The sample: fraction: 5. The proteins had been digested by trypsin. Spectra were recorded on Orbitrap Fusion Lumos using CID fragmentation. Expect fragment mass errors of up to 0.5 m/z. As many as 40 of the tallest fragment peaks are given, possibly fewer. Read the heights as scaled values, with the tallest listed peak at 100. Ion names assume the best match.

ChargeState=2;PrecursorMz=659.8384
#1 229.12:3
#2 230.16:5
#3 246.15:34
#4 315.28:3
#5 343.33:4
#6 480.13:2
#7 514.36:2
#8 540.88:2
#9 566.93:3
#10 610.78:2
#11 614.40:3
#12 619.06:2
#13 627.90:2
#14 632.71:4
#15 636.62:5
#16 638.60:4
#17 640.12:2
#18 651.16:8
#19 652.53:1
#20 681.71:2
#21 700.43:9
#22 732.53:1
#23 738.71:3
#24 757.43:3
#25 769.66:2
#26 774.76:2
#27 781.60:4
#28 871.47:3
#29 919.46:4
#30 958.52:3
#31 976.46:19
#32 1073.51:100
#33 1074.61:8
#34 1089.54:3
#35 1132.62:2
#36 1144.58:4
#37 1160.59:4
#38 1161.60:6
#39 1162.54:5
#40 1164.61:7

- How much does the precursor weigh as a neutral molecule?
  In daltons, 1317.662, from (m/z − 1.00728) × 2.

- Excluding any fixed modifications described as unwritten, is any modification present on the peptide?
  Yes, the peptide has a TMT 6/10/11-plex tag on the N-terminus.

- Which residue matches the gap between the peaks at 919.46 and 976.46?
  The gap equals 57.00 and corresponds to glycine (G), which has a residue mass of 57.02.

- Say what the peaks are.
  246.15 [y2 +AR], 919.46 [y9], 976.46 [y10 +G], 343.33 [b1 +(+229.16)-I], 514.36 [b4 +GGG], 700.43 [b5 +W], 757.43 [b6 +G], 871.47 [b7 +N], 1073.51 [b9 +SD], 1144.58 [b10 +A], 229.12 [y2-NH3], 315.28 [a1], 1074.61 [b9 isotope]

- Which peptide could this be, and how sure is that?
  1. (+229.16)-IGGGWGNSDAR: 99%

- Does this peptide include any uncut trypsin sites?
  The peptide contains none.

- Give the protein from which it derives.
  Trinucleotide repeat-containing gene 6A protein (TNRC6A, Q8NDV7), residues 1754 to 1764.

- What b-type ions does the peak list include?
  b1, b4, b5, b6, b7, b9 and b10.